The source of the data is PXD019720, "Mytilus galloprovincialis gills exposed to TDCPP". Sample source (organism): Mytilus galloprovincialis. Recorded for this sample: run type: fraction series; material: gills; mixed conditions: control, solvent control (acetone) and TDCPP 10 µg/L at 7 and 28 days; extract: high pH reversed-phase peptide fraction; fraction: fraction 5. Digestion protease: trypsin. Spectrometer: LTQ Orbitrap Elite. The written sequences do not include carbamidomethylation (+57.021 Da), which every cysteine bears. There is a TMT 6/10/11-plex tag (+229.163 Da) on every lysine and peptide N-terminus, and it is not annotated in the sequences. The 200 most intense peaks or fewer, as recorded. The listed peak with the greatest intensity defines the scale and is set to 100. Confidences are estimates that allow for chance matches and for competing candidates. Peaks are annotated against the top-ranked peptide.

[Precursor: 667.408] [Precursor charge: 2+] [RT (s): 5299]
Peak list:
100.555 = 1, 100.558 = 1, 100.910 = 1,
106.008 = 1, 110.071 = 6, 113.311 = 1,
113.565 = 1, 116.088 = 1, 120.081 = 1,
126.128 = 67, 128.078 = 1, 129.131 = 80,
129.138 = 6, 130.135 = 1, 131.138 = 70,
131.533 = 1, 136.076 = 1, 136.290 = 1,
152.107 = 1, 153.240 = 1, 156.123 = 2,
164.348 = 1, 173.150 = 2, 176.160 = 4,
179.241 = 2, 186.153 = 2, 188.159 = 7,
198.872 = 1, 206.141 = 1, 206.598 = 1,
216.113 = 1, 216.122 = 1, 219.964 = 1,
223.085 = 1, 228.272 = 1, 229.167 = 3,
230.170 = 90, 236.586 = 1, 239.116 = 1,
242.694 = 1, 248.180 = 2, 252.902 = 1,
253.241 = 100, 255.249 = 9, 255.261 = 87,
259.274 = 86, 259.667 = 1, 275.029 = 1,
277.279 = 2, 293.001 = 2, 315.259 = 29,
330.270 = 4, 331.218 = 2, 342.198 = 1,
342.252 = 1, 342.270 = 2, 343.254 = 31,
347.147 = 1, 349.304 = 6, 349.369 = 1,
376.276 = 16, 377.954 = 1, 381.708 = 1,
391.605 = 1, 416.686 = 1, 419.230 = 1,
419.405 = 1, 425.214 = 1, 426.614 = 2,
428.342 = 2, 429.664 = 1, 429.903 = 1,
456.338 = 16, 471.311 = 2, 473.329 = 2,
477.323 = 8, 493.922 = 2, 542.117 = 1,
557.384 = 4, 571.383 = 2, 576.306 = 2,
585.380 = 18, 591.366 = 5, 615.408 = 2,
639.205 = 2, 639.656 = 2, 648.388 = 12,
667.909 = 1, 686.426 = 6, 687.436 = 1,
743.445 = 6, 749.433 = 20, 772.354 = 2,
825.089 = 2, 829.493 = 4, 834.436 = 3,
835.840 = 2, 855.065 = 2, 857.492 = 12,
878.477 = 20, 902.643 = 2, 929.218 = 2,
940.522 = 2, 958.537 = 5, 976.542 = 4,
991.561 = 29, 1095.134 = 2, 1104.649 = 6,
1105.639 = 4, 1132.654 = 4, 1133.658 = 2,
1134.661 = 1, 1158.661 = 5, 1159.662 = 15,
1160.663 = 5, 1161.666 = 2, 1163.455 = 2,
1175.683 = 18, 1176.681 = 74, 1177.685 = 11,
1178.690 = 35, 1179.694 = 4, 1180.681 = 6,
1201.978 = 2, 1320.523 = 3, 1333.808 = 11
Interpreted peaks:
376.28 → y(1) +K
477.32 → y(2) +T
591.37 → y(3) +N
648.39 → y(4) +G
749.43 → y(5) +T
878.48 → y(6) +E
991.56 → y(7) +L
343.25 → b(1) +I
456.34 → b(2) +L
585.38 → b(3) +E
686.43 → b(4) +T
743.45 → b(5) +G
857.49 → b(6) +N
958.54 → b(7) +T
940.52 → b(7)-H2O
315.26 → a(1)
428.34 → a(2)
557.38 → a(3)
829.49 → a(6)
1333.81 → p
230.17 → cleaved tag
126.13 → reporter
129.13 → reporter
129.14 → reporter
130.14 → reporter
131.14 → reporter
Possible identities:
1) ILETGNTK (confidence 99%)
Chemical formula: C53[13C]8H106N12[15N]2O18; Calculated mass: 1332.8019 Da; Share of listed intensity explained: 48%; Backbone bonds with an ion: 7 of 7; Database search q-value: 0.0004; Protein match: Glutathione S-transferase alpha (J7IAK1); Observed mass: 1332.801 Da; Residues the ladder does not order: none